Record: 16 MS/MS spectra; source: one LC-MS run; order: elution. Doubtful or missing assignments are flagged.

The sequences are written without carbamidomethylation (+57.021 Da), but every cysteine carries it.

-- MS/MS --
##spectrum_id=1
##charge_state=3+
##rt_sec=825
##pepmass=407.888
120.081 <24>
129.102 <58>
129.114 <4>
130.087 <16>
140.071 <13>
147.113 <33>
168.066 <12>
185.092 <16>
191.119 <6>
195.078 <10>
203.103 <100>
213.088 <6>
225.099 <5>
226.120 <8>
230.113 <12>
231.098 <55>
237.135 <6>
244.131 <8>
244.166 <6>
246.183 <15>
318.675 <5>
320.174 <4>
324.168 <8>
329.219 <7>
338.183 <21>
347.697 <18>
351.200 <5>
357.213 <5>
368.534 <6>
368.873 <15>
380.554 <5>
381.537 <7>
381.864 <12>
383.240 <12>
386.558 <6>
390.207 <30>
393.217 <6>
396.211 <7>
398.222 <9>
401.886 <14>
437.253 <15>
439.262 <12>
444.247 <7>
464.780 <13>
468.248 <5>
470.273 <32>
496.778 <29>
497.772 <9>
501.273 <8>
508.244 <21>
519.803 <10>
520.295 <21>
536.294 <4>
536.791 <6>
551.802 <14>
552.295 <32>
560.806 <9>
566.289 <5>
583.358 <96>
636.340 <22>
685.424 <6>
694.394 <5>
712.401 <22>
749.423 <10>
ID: TQN[Deamidated]KIKDM[Oxidation]VK 0.90; TQ[Deamidated]NKIKDM[Oxidation]VK 0.05
Peak assignments, assuming the first:
  147.113 y1+
  246.183 y2+
  393.217 y3+
  508.244 y4+
  636.340 y5+
  318.675 y5++
  749.423 y6+
  439.262 y7++
  496.778 y8++
  560.806 y9++
  230.113 b2+
  129.102 y1-H2O+
  130.087 y1-NH3+
  329.219 y3-CH4SO+
  444.247 y4-CH4SO+
  685.424 y6-CH4SO+
  464.780 y8-CH4SO++
  551.802 y9-H2O++
  552.295 y9-NH3++
  213.088 b2-NH3+
  386.558 parent-CH4SO+++
  401.886 parent-H2O+++
  357.213 int N[Deamidated]KI

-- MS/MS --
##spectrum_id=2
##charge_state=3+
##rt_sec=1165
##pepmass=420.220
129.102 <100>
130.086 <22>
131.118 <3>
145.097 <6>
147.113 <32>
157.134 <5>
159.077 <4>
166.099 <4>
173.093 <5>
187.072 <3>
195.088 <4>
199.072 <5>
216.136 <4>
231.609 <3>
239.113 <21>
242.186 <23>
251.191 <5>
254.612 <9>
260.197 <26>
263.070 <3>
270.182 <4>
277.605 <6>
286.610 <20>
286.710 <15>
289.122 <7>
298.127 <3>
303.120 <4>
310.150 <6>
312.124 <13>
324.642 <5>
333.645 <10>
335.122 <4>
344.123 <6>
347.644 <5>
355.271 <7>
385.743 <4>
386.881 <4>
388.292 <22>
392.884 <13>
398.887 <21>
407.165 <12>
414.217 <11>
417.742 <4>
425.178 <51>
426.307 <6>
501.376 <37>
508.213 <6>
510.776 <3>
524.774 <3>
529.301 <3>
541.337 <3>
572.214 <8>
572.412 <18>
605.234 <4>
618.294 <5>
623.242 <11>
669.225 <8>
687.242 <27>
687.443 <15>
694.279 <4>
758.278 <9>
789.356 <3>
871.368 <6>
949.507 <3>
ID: unknown

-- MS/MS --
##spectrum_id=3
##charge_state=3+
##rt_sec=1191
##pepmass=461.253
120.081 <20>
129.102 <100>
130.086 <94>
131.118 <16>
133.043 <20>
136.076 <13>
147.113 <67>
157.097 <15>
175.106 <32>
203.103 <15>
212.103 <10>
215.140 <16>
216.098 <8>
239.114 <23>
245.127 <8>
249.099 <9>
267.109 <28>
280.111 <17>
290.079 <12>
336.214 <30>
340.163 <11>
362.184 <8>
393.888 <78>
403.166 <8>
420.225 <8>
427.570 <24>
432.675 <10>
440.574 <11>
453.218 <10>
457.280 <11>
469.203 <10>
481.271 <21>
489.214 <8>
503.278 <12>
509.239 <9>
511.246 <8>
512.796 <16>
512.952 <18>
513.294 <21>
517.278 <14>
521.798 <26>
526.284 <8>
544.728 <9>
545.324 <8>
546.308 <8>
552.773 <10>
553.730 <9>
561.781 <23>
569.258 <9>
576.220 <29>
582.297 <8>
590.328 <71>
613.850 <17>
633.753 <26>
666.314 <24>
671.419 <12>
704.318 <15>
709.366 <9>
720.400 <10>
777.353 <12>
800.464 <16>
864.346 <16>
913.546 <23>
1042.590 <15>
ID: TTHELEGRPTIK 0.99
Peak assignments:
  147.113 y1+
  671.419 y6+
  336.214 y6++
  800.464 y7+
  913.546 y8+
  457.280 y8++
  1042.590 y9+
  521.798 y9++
  590.328 y10++
  393.888 y10+++
  427.570 y11+++
  203.103 b2+
  340.163 b3+
  469.203 b4+
  561.781 b10++
  129.102 y1-H2O+
  130.086 y1-NH3+
  512.796 y9-H2O++
  552.773 b10-H2O++
  175.106 a2+
  509.239 int HELE
  513.294 y9-H2O++ iso1

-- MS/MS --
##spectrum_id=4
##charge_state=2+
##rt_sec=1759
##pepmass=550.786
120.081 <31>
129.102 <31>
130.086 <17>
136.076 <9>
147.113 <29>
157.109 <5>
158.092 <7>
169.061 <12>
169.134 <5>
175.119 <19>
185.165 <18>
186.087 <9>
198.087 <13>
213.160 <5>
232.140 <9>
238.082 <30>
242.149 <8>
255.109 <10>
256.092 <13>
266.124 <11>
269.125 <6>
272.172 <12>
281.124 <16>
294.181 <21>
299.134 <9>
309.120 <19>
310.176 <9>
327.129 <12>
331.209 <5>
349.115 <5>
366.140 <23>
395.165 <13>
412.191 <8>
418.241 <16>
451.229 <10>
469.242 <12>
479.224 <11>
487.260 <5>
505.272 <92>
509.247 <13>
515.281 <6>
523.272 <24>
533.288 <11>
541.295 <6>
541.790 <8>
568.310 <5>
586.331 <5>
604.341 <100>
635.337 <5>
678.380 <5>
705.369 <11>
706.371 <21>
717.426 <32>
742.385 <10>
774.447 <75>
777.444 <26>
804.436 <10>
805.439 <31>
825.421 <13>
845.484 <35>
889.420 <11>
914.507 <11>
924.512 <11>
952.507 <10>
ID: GQ[Ammonia-loss]SAGLVSSVGR 0.70
Peak assignments:
  175.119 y1+
  232.140 y2+
  331.209 y3+
  418.241 y4+
  505.272 y5+
  604.341 y6+
  717.426 y7+
  774.447 y8+
  845.484 y9+
  169.061 b2+
  256.092 b3+
  327.129 b4+
  157.109 y1-H2O+
  158.092 y1-NH3+
  487.260 y5-H2O+
  586.331 y6-H2O+
  914.507 y10-H2O+
  238.082 b3-H2O+
  309.120 b4-H2O+
  366.140 b5-H2O+
  479.224 b6-H2O+
  299.134 a4+
  185.165 int LV-CO
  213.160 int LV
  242.149 int AGL

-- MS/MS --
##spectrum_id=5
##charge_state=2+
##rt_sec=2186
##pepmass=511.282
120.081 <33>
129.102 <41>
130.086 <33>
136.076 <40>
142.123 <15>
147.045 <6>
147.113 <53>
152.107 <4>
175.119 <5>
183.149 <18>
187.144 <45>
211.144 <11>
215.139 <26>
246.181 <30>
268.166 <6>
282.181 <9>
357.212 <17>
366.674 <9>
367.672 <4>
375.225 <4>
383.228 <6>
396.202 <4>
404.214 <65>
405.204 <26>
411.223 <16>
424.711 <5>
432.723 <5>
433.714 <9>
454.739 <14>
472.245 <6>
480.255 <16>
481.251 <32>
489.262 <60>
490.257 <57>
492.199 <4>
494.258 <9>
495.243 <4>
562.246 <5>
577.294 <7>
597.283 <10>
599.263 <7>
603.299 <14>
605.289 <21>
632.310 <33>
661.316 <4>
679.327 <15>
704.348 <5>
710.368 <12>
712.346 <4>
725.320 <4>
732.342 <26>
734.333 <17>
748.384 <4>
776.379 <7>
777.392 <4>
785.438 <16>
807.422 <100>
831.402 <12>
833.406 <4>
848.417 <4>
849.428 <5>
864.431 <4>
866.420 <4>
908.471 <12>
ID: ITPLAEEVK with a sodium ion in place of a proton (+21.982 Da) (unlocalised) 0.90
Peak assignments:
  147.113 y1+
  246.181 y2+
  375.225 y3+
  597.283 y5+
  710.368 y6+
  807.422 y7+
  404.214 y7++
  908.471 y8+
  454.739 y8++
  215.139 b2+
  776.379 b7+
  129.102 y1-H2O+
  130.086 y1-NH3+
  357.212 y3-H2O+
  187.144 a2+
  748.384 a7+
  282.181 int PLA
  383.228 int TPLA
  562.246 int PLAE[Cation:Na]E
  661.316 int PLAE[Cation:Na]EV

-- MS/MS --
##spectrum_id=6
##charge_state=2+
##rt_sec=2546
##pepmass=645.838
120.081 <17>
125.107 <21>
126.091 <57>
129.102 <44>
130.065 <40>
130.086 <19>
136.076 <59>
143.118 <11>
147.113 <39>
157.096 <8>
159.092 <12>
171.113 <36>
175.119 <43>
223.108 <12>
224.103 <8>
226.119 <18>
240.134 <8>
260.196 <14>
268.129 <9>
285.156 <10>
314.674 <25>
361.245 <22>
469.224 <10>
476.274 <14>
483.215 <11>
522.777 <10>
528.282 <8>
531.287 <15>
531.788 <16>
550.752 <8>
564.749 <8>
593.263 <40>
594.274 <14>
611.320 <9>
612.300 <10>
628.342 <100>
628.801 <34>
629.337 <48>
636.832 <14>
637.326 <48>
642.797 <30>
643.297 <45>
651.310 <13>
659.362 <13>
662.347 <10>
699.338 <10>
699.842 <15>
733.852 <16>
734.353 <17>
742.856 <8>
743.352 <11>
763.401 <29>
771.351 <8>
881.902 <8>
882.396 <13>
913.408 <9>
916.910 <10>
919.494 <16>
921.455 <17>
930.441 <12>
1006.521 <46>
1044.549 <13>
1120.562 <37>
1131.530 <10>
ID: [Acetyl]-KNSGVTWDTLK 0.90
Peak assignments:
  147.113 y1+
  260.196 y2+
  361.245 y3+
  476.274 y4+
  662.347 y5+
  763.401 y6+
  919.494 y8+
  1006.521 y9+
  1120.562 y10+
  171.113 b1+
  285.156 b2+
  528.282 b5+
  930.441 b8+
  129.102 y1-H2O+
  130.086 y1-NH3+
  268.129 b2-NH3+
  611.320 b6-H2O+
  612.300 b6-NH3+
  913.408 b8-NH3+
  143.118 a1+
  636.832 parent-H2O++
  637.326 parent-NH3++
  159.092 immonium W

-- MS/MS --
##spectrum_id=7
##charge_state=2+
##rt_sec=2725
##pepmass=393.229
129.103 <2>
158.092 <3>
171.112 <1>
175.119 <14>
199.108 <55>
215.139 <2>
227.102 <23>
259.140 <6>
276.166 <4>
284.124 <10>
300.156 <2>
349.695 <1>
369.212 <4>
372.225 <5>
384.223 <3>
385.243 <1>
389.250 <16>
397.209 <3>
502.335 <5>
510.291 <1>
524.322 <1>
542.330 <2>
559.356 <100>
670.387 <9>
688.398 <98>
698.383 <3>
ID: PEGILTR 0.99
Peak assignments:
  175.119 y1+
  276.166 y2+
  389.250 y3+
  502.335 y4+
  559.356 y5+
  688.398 y6+
  227.102 b2+
  284.124 b3+
  397.209 b4+
  510.291 b5+
  158.092 y1-NH3+
  259.140 y2-NH3+
  372.225 y3-NH3+
  542.330 y5-NH3+
  670.387 y6-H2O+
  199.108 a2+
  369.212 a4+
  384.223 parent-H2O++
  171.112 int GI
  215.139 int LT
  300.156 int EGI
  385.243 int GILT

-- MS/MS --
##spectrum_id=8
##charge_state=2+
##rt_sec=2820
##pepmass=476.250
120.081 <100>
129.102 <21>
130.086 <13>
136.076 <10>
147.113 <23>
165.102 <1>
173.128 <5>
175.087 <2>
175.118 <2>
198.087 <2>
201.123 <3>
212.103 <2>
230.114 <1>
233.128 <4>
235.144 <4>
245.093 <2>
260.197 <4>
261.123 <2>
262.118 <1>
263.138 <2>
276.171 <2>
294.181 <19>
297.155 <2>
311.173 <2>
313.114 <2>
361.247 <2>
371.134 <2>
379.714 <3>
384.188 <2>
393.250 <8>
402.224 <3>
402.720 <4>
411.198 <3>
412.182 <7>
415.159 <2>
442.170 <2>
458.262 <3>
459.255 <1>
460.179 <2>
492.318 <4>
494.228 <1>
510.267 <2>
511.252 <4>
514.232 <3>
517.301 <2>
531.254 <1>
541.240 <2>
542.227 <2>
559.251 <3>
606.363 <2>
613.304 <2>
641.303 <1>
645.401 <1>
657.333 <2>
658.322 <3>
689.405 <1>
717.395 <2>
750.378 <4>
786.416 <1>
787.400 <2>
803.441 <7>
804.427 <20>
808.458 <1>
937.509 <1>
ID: FN[Ammonia-loss]TNVVFK 0.65; FNTN[Ammonia-loss]VVFK 0.05
Peak assignments, assuming the first:
  147.113 y1+
  294.181 y2+
  393.250 y3+
  492.318 y4+
  606.363 y5+
  804.427 y7+
  402.720 y7++
  245.093 b2+
  460.179 b4+
  559.251 b5+
  658.322 b6+
  129.102 y1-H2O+
  130.086 y1-NH3+
  276.171 y2-H2O+
  689.405 y6-H2O+
  786.416 y7-H2O+
  787.400 y7-NH3+
  442.170 b4-H2O+
  541.240 b5-H2O+
  542.227 b5-NH3+
  531.254 a5+
  313.114 int N[Ammonia-loss]TN
  412.182 int N[Ammonia-loss]TNV
  120.081 immonium F

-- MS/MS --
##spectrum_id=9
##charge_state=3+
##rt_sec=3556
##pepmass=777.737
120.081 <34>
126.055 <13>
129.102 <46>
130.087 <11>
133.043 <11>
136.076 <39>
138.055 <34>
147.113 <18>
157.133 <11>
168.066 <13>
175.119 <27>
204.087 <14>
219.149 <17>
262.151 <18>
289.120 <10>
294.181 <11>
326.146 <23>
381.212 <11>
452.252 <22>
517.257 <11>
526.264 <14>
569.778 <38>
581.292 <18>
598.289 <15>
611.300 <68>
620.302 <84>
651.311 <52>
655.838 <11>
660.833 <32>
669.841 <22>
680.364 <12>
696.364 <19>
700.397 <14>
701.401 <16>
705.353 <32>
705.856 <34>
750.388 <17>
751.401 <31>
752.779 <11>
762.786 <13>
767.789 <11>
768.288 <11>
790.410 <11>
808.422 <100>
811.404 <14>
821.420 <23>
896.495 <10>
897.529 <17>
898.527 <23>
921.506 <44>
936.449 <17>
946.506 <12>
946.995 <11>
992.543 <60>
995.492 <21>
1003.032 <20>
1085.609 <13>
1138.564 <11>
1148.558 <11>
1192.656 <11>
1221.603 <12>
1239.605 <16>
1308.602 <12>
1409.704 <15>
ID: TSHLTRDPTETVAIGAVEASFK at M+1 0.99
Peak assignments:
  147.113 y1+
  294.181 y2+
  381.212 y3+
  452.252 y4+
  581.292 y5+
  680.364 y6+
  751.401 y7+
  808.422 y8+
  921.506 y9+
  992.543 y10+
  1192.656 y12+
  946.506 y18++
  1003.032 y19++
  326.146 b3+
  811.404 b7+
  1138.564 b10+
  569.778 b10++
  1239.605 b11+
  620.302 b11++
  669.841 b12++
  1409.704 b13+
  705.353 b13++
  790.410 b15++
  129.102 y1-H2O+
  130.087 y1-NH3+
  1221.603 b11-H2O+
  611.300 b11-H2O++
  660.833 b12-H2O++
  120.081 immonium F
  705.856 b13++ iso1

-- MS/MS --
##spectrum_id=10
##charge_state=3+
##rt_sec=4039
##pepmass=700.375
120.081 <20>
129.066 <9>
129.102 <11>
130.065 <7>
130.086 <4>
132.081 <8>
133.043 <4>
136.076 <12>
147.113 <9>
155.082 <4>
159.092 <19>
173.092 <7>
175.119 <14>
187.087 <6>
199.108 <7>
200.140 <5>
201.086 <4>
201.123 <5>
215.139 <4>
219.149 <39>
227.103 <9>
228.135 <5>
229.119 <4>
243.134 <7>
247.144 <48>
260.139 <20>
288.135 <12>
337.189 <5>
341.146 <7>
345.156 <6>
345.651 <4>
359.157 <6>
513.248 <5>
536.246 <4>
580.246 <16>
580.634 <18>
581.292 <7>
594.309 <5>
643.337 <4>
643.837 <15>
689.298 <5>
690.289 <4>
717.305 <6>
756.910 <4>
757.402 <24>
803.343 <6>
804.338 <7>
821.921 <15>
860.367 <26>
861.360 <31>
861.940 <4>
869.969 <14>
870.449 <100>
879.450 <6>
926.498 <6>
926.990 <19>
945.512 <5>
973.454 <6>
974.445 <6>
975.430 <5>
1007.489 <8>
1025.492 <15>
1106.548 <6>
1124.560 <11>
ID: VFLPENIVCARPQSLAQ[Deamidated]R 0.55; VFLPENIVCARPQ[Deamidated]SLAQR 0.30
Peak assignments, assuming the first:
  175.119 y1+
  643.837 y11++
  757.402 y13++
  821.921 y14++
  870.449 y15++
  580.634 y15+++
  926.990 y16++
  247.144 b2+
  861.940 y15-NH3++
  219.149 a2+
  173.092 int AQ[Deamidated]-CO
  199.108 int PE-CO
  200.140 int NI-CO
  201.086 int AQ[Deamidated]
  201.123 int SL
  227.103 int PE
  228.135 int NI
  341.146 int PEN
  120.081 immonium F
  133.043 immonium C(cam)

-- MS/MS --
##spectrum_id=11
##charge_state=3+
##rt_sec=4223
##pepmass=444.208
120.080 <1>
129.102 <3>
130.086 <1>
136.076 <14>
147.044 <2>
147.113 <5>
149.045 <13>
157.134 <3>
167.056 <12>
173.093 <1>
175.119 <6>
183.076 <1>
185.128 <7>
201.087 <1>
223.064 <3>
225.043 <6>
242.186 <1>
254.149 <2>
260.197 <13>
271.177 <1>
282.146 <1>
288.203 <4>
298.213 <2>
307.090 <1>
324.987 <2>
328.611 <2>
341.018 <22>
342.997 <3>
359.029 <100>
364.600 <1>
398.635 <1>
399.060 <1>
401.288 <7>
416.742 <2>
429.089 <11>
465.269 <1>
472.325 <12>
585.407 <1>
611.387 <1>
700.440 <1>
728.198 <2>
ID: TDFDNDIALIR, carrying a potassium ion in place of a proton (+37.956 Da) at an undetermined site 0.40
Peak assignments:
  175.119 y1+
  288.203 y2+
  401.288 y3+
  472.325 y4+
  585.407 y5+
  700.440 y6+
  271.177 y2-NH3+
  728.198 b6-H2O+
  120.080 immonium F

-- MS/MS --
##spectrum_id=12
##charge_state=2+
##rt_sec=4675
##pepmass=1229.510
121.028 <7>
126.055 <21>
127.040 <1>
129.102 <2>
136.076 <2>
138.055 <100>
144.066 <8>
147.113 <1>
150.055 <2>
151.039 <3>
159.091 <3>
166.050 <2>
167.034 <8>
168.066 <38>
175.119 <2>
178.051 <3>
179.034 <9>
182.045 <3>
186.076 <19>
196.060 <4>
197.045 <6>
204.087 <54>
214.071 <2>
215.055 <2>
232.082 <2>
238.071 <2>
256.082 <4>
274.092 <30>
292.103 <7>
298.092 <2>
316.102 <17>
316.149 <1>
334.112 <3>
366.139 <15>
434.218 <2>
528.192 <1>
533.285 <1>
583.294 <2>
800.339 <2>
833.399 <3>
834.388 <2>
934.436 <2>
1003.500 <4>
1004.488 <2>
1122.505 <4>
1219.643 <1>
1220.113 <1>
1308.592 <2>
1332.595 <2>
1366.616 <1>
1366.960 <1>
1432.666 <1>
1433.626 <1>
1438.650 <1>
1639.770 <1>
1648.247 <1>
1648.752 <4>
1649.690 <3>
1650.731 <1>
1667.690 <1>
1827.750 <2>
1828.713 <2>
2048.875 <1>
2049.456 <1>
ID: GQWGTVCDDEWGMTNADVVCR at M+2 0.85
Peak assignments:
  175.119 y1+
  434.218 y3+
  533.285 y4+
  833.399 y7+
  934.436 y8+
  1122.505 y10+
  1308.592 y11+
  1667.690 y14+
  1649.690 y14-H2O+
  159.091 immonium W

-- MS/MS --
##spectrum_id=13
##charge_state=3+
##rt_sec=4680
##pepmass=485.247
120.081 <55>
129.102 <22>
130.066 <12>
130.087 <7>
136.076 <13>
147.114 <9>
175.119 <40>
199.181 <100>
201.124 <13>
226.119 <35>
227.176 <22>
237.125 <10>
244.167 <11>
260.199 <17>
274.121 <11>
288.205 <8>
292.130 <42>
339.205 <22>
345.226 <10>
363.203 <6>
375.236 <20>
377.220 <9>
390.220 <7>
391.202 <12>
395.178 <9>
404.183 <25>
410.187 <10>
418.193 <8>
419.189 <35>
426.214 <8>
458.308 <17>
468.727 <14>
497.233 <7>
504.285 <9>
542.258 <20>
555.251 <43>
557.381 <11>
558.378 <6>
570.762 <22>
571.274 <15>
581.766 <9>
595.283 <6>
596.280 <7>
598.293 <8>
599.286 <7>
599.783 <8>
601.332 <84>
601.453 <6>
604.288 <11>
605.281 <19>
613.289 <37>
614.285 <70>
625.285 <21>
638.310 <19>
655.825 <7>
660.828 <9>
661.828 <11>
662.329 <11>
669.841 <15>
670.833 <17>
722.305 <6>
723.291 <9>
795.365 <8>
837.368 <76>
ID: ILSGFVPDPESLR with an aluminium ion in place of three protons (+23.958 Da); the site is not settled 0.90
Peak assignments:
  175.119 y1+
  288.205 y2+
  375.236 y3+
  504.285 y4+
  601.332 y5+
  837.368 y7+
  419.189 y7++
  468.727 y8++
  542.258 y9++
  570.762 y10++
  614.285 y11++
  670.833 y12++
  227.176 b2+
  722.305 y6-H2O+
  723.291 y6-NH3+
  410.187 y7-H2O++
  605.281 y11-H2O++
  661.828 y12-H2O++
  199.181 a2+
  201.124 int LS
  274.121 int SGF-H2O
  292.130 int SGF
  391.202 int SGFV
  120.081 immonium F
  662.329 y12-H2O++ iso1

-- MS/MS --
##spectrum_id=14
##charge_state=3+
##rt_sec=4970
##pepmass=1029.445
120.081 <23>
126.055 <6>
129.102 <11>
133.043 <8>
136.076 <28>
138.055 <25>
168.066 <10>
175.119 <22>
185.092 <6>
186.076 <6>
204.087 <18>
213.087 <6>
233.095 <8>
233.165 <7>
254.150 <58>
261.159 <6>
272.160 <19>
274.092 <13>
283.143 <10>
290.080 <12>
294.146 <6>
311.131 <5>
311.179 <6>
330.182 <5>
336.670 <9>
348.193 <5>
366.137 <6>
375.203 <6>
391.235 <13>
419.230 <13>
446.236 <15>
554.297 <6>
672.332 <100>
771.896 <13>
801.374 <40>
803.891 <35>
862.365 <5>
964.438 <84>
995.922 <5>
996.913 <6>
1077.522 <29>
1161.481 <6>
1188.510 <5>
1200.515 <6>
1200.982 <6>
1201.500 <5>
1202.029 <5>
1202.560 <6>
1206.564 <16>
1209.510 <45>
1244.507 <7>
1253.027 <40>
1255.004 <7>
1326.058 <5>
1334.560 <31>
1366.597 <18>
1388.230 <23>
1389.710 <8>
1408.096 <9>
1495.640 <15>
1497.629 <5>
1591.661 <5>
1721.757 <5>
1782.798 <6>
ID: ASLFYSPTNDADTSVECEIYEPEAAER + a sodium ion in place of a proton (+21.982 Da) (site open) 0.90
Peak assignments:
  175.119 y1+
  375.203 y3+
  446.236 y4+
  672.332 y6+
  336.670 y6++
  801.374 y7+
  964.438 y8+
  1077.522 y9+
  1206.564 y10+
  1366.597 y11+
  1495.640 y12+
  1782.798 y15+
  995.922 y17++
  1209.510 y21++
  1253.027 y22++
  1334.560 y23++
  1408.096 y24++
  272.160 b3+
  419.230 b4+
  1200.982 y21-NH3++
  1244.507 y22-NH3++
  254.150 b3-H2O+
  391.235 a4+
  185.092 int SP
  233.165 int LF-CO
  261.159 int LF
  290.080 int EC
  330.182 int SLF-H2O
  348.193 int SLF
  120.081 immonium F
  133.043 immonium C(cam)
  136.076 immonium Y

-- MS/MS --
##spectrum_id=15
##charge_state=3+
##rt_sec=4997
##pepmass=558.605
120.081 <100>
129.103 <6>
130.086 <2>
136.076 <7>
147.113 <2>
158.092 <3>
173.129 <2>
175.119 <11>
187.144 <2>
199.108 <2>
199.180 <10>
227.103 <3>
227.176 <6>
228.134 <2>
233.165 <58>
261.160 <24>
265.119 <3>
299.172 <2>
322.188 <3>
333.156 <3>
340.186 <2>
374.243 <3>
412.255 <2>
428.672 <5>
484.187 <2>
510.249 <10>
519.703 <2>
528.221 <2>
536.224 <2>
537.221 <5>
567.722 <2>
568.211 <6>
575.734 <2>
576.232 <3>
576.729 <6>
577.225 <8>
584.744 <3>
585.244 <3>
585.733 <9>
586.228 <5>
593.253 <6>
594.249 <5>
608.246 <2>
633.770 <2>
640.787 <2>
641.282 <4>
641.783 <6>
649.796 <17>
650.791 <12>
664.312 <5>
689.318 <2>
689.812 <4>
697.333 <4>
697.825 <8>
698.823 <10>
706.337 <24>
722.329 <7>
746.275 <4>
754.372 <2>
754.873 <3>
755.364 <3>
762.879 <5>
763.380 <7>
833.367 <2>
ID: FLILNAQQPDGMFR with an aluminium ion in place of three protons (+23.958 Da); the site is not settled 0.90
Peak assignments:
  175.119 y1+
  322.188 y2+
  510.249 y4+
  537.221 y9++
  594.249 y10++
  650.791 y11++
  261.160 b2+
  374.243 b3+
  158.092 y1-NH3+
  428.672 y7-H2O++
  528.221 y9-H2O++
  585.244 y10-H2O++
  585.733 y10-NH3++
  641.783 y11-H2O++
  698.823 y12-NH3++
  754.873 y13-H2O++
  755.364 y13-NH3++
  233.165 a2+
  199.180 int LI-CO
  227.176 int LI
  228.134 int LN
  299.172 int LNA
  412.255 int ILNA
  120.081 immonium F

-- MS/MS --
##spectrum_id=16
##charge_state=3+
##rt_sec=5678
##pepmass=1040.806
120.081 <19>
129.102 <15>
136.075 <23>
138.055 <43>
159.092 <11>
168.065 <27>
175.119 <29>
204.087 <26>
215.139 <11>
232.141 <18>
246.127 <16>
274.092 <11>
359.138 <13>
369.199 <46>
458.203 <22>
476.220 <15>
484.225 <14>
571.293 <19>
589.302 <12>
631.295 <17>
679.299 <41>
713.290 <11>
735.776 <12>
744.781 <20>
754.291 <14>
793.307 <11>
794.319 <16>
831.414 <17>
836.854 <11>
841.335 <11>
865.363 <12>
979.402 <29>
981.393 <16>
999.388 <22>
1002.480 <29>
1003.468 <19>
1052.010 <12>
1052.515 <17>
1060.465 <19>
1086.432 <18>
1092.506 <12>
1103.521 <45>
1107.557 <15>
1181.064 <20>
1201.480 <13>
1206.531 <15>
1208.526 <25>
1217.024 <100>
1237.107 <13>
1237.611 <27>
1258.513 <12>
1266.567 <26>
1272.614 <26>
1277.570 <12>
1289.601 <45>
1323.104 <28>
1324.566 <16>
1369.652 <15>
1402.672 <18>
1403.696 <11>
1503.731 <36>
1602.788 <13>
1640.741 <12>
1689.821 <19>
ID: MGTSVIVPTDGGDLDLSYANLNADGTCWR with a sodium ion in place of a proton (+21.982 Da); the site is not settled 0.40
Peak assignments:
  175.119 y1+
  679.299 y5+
  794.319 y6+
  865.363 y7+
  979.402 y8+
  1092.506 y9+
  1206.531 y10+
  1277.570 y11+
  1640.741 y14+
  1060.465 y19++
  1217.024 y22++
  1266.567 y23++
  1323.104 y24++
  476.220 b5+
  589.302 b6+
  1208.526 y22-NH3++
  359.138 b4-H2O+
  458.203 b5-H2O+
  571.293 b6-H2O+
  136.075 immonium Y
  159.092 immonium W

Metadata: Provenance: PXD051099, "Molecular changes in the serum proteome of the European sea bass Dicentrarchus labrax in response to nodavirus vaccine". The sample is from Dicentrarchus labrax. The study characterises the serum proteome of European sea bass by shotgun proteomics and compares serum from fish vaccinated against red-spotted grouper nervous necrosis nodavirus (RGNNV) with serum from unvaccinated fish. Sample conditions: material: blood serum. Peptides were produced with trypsin as the protease. Measured on Orbitrap Exploris 480.